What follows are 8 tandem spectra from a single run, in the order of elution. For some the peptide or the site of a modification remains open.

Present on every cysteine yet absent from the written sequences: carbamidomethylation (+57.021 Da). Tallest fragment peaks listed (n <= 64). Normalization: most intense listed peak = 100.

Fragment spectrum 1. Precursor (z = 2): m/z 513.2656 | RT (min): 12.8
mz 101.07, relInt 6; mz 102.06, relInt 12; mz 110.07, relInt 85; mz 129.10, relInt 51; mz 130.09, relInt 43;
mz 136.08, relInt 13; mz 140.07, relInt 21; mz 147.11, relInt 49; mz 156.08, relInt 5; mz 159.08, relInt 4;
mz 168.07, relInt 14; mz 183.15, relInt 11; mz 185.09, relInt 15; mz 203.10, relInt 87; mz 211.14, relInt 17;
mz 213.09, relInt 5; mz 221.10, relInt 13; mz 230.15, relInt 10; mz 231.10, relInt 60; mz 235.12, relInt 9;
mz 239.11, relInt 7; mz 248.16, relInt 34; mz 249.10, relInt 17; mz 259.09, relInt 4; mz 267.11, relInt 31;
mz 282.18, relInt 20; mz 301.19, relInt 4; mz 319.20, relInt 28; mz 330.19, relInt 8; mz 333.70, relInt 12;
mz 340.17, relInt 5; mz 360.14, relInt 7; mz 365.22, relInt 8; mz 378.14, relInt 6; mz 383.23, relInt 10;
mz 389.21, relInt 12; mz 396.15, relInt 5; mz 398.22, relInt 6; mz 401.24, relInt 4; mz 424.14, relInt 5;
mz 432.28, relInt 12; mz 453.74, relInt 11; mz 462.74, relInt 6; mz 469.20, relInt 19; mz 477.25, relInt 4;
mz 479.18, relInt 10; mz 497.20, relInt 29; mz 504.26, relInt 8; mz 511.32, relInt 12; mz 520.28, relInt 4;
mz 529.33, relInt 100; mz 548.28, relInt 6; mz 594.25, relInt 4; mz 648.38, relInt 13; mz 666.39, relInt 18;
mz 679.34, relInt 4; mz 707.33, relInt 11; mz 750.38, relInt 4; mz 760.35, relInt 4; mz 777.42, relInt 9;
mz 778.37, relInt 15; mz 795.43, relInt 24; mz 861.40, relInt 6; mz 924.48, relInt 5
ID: TEQ[Deamidated]HPLATK
Probability correct: 0.99
Fragment matches:
102.06 imm E
110.07 imm H
129.10 y1-H2O
130.09 y1-NH3
147.11 y1
183.15 internal PL-CO
203.10 a2
211.14 internal PL
213.09 b2-H2O
230.15 y2-H2O
231.10 b2
235.12 internal HP
239.11 internal Q[Deamidated]H-CO
248.16 y2
259.09 internal EQ[Deamidated]
267.11 internal Q[Deamidated]H
282.18 internal PLA
301.19 y3-H2O
319.20 y3
333.70 y6^2
360.14 b3
378.14 internal EQ[Deamidated]H-H2O
383.23 internal PLAT
389.21 y7-H2O^2
396.15 internal EQ[Deamidated]H
398.22 y7^2
432.28 y4
453.74 y8-H2O^2
462.74 y8^2
469.20 a4
477.25 internal Q[Deamidated]HPL
497.20 b4
504.26 precursor-H2O^2
511.32 y5-H2O
529.33 y5
594.25 b5
648.38 y6-H2O
666.39 y6
679.34 a6
707.33 b6
750.38 a7
777.42 y7-H2O
778.37 b7
795.43 y7
861.40 b8-H2O
924.48 y8

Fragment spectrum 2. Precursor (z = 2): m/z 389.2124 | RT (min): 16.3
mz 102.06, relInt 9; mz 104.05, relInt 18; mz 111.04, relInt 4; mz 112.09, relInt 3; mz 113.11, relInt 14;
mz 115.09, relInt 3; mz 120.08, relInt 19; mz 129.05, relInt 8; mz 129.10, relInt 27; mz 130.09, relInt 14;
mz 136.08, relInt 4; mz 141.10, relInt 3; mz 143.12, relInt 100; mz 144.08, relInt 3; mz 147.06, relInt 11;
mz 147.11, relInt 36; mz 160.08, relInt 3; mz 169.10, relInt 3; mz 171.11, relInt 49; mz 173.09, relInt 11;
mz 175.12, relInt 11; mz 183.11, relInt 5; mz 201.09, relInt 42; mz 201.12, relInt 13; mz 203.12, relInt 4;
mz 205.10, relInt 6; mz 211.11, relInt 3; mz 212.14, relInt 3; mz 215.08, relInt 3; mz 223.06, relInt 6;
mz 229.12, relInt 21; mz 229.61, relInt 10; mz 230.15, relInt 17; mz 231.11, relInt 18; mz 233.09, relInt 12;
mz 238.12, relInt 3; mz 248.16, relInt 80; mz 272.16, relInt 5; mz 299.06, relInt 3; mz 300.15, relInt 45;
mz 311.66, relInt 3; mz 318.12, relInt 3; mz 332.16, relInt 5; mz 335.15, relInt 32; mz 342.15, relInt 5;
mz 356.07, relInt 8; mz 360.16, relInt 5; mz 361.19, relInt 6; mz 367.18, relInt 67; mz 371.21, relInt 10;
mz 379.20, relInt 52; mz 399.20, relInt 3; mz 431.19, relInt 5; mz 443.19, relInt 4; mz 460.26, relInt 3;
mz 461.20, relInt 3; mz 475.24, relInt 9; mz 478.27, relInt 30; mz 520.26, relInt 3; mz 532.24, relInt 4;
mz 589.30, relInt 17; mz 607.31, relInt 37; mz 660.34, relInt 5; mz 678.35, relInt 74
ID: VAEVMTK
Probability correct: 0.99
Fragment matches:
102.06 imm E
104.05 imm M
129.10 y1-H2O
130.09 y1-NH3
143.12 a2
147.11 y1
171.11 b2
173.09 internal AE-CO
201.09 internal AE
201.12 internal EV-CO
203.12 internal VM-CO
205.10 internal MT-CO
211.11 internal EV-H2O
215.08 internal MT-H2O
229.12 internal EV
230.15 y2-H2O
231.11 internal VM
233.09 internal MT
248.16 y2
272.16 a3
300.15 b3
332.16 internal VMT
342.15 internal EVM-H2O
360.16 internal EVM
361.19 y3-H2O
379.20 y3
431.19 internal AEVM
460.26 y4-H2O
461.20 internal EVMT
478.27 y4
589.30 y5-H2O
607.31 y5
660.34 y6-H2O
678.35 y6

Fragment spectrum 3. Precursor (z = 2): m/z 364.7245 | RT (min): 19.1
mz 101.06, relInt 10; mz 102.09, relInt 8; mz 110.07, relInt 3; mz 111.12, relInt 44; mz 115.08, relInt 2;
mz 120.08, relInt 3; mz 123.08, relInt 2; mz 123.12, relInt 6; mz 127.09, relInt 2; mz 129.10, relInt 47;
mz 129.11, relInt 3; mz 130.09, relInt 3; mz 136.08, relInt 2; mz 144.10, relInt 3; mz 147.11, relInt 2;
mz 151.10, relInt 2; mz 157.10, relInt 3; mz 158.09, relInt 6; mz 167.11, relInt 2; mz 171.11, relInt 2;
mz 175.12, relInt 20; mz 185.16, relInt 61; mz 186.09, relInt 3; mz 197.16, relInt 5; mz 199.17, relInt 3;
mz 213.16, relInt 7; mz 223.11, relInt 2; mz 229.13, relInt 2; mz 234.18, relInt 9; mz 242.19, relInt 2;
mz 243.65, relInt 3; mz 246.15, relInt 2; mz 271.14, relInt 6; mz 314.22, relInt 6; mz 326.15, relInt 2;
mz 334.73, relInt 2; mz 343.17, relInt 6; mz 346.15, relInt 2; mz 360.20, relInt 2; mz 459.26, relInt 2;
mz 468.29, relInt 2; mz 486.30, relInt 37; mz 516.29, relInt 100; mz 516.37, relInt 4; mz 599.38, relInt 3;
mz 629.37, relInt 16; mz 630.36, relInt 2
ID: VIGVNAR
Probability correct: 0.99
Fragment matches:
129.10 internal GV-CO
157.10 internal GV
158.09 y1-NH3
171.11 internal IG
175.12 y1
185.16 a2
186.09 internal NA
213.16 b2
229.13 y2-NH3
242.19 a3
246.15 y2
271.14 internal GVN
343.17 y3-NH3
360.20 y3
459.26 y4
516.29 y5
629.37 y6

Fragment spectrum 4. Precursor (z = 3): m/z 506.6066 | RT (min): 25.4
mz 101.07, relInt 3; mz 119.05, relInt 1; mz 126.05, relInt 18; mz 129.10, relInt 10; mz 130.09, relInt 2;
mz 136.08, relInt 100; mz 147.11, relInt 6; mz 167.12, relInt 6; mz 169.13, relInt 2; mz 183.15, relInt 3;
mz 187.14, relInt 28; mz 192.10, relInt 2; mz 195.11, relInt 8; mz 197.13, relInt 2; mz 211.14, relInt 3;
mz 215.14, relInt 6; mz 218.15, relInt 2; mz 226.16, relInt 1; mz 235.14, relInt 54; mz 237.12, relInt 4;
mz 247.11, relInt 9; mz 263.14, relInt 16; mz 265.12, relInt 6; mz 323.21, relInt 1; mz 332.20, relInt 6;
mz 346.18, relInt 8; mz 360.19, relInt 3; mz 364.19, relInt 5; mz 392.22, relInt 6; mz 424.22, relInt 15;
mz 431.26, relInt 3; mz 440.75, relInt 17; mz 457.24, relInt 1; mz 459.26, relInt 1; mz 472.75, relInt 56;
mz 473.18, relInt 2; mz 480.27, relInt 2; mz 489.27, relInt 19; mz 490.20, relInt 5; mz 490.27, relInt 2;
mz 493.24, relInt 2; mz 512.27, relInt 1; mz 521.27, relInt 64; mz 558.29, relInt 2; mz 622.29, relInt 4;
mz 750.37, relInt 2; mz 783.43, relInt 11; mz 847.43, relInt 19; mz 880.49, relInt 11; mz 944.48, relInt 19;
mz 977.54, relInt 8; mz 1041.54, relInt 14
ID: VYTIPPPKEQM[Oxidation]AK
Probability correct: 0.99
Fragment matches:
101.07 imm Q
129.10 y1-H2O
130.09 y1-NH3
136.08 imm Y
147.11 y1
167.12 internal PP-CO
183.15 internal IP-CO
187.14 internal TI-CO
195.11 internal PP
197.13 internal TI-H2O
211.14 internal IP
215.14 internal TI
218.15 y2
226.16 internal PK
235.14 a2
237.12 internal YT-CO
247.11 internal YT-H2O
263.14 b2
265.12 internal YT
323.21 internal PPK
346.18 b3-H2O
364.19 b3
392.22 y7-CH4SO^2
424.22 y7^2
440.75 y8-CH4SO^2
459.26 b4-H2O
472.75 y8^2
489.27 y9-CH4SO^2
493.24 y4
512.27 y9-H2O^2
521.27 y9^2
558.29 y5-CH4SO
622.29 y5
750.37 y6
783.43 y7-CH4SO
847.43 y7
880.49 y8-CH4SO
944.48 y8
977.54 y9-CH4SO
1041.54 y9

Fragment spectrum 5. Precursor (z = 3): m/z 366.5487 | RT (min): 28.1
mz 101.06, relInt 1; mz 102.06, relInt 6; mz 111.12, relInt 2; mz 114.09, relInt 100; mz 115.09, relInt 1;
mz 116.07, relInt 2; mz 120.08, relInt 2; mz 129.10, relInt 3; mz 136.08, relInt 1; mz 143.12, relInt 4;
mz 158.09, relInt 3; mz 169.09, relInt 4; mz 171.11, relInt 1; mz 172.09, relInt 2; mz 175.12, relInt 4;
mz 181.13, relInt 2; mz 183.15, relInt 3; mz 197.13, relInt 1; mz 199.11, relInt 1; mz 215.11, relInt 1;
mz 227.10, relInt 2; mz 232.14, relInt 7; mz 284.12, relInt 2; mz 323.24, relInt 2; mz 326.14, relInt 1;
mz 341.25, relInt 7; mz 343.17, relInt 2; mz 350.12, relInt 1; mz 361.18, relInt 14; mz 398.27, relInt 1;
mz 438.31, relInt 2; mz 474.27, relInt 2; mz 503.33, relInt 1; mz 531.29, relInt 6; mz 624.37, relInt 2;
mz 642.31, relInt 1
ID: KLVPEGIEGR
Probability correct: 0.99
Fragment matches:
102.06 imm E
158.09 y1-NH3
172.09 y3-H2O^2
175.12 y1
215.11 y2-NH3
232.14 y2
284.12 internal PEG
323.24 b3-H2O
341.25 b3
343.17 y3-H2O
361.18 y3
438.31 b4
474.27 y4
531.29 y5
624.37 b6
642.31 y6-H2O

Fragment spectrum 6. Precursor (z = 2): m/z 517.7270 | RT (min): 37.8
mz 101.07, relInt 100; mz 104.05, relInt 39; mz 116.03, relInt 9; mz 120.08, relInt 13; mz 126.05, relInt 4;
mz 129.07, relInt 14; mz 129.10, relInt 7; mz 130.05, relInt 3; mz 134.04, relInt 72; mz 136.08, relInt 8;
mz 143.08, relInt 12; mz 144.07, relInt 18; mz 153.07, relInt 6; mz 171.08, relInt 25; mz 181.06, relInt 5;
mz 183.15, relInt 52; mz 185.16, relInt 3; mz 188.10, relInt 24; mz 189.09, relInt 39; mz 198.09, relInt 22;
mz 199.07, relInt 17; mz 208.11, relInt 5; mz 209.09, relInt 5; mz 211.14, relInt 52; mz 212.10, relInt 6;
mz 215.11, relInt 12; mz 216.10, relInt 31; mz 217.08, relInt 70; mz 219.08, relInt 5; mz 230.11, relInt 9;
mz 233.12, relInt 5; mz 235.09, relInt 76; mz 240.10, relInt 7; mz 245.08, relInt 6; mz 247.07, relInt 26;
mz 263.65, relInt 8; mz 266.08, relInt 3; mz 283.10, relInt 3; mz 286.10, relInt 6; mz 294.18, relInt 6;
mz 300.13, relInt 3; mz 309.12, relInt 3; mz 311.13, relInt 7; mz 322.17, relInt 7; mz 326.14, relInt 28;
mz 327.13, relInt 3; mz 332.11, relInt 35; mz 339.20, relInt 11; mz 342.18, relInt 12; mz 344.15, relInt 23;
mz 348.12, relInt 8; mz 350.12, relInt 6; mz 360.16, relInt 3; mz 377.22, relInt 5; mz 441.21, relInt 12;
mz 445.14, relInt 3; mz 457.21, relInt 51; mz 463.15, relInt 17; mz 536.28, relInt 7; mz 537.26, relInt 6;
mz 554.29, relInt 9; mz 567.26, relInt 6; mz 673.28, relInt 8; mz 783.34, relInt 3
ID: NTQPIMDTD
Probability correct: 0.99
Fragment matches:
101.07 imm Q
104.05 imm M
116.03 y1-H2O
134.04 y1
183.15 internal PI-CO
188.10 a2
198.09 b2-H2O
199.07 b2-NH3
211.14 internal PI
212.10 internal TQ-H2O
216.10 b2
217.08 y2-H2O
219.08 internal MD-CO
230.11 internal TQ
235.09 y2
247.07 internal MD
326.14 b3-H2O
327.13 b3-NH3
332.11 y3-H2O
339.20 internal QPI
342.18 internal PIM
344.15 b3
348.12 internal MDT
350.12 y3
360.16 internal IMD
441.21 b4
457.21 internal PIMD
463.15 y4-H2O
536.28 b5-H2O
537.26 b5-NH3
554.29 b5
673.28 y6-H2O
783.34 b7-NH3

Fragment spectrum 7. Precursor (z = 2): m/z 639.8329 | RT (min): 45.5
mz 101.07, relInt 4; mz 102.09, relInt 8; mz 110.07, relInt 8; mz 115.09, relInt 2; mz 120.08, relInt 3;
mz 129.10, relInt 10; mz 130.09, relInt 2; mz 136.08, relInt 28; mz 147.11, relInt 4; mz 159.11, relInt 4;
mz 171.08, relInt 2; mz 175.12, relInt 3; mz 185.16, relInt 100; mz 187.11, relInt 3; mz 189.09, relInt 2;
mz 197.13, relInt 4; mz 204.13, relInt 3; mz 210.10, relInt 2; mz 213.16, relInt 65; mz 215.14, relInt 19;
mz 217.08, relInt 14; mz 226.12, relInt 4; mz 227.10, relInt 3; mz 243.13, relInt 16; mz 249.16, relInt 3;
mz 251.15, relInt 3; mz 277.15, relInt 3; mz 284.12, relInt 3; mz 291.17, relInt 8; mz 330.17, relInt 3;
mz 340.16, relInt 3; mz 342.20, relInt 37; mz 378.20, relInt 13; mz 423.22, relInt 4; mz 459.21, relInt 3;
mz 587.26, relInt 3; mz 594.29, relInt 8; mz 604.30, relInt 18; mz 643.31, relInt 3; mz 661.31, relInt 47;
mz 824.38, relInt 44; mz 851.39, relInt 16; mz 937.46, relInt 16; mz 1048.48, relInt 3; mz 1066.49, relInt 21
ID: VIEIYGPESSGK
Probability correct: 0.95
Runners-up: IVEIYGPESSGK (confidence 0.05)
Different peptides fit this precursor.
Fragment matches (top candidate):
129.10 y1-H2O
130.09 y1-NH3
136.08 imm Y
147.11 y1
185.16 a2
187.11 y2-NH3
189.09 internal ES-CO
204.13 y2
213.16 b2
215.14 internal IE-CO
217.08 internal ES
227.10 internal PE
243.13 internal IE
249.16 internal IY-CO
277.15 internal IY
284.12 internal GPE
291.17 y3
342.20 b3
378.20 y4
587.26 y6-NH3
604.30 y6
643.31 y7-H2O
661.31 y7
824.38 y8
937.46 y9

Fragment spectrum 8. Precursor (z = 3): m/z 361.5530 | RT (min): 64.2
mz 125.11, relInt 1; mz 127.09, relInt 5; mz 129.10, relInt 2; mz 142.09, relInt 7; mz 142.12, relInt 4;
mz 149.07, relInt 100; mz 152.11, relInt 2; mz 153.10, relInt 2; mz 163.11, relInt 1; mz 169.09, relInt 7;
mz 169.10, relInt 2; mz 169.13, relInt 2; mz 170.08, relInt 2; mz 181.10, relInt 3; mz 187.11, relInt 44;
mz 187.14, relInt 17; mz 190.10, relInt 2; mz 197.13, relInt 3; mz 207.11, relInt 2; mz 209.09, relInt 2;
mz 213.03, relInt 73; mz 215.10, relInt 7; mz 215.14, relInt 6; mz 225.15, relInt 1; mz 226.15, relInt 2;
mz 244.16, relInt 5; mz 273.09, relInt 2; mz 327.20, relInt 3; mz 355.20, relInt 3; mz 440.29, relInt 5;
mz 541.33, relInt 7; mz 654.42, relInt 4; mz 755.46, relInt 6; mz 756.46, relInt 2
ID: DVLTITLT[Dehydrated]PK
Probability correct: 0.70
Fragment matches:
129.10 y1-H2O
187.11 a2
215.10 b2
226.15 y2-H2O
244.16 y2
327.20 y3
440.29 y4
541.33 y5
654.42 y6
755.46 y7
756.46 b7

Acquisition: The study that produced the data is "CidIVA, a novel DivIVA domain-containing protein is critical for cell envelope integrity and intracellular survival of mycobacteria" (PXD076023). Sample conditions: organism: Mycobacterium smegmatis; material: cell lysate immunoprecipitate; treatment: anti-FLAG pull-down; time: 12 h growth. Peptides were generated by digestion with trypsin. Instrument and fragmentation method: orbitrap, HCD.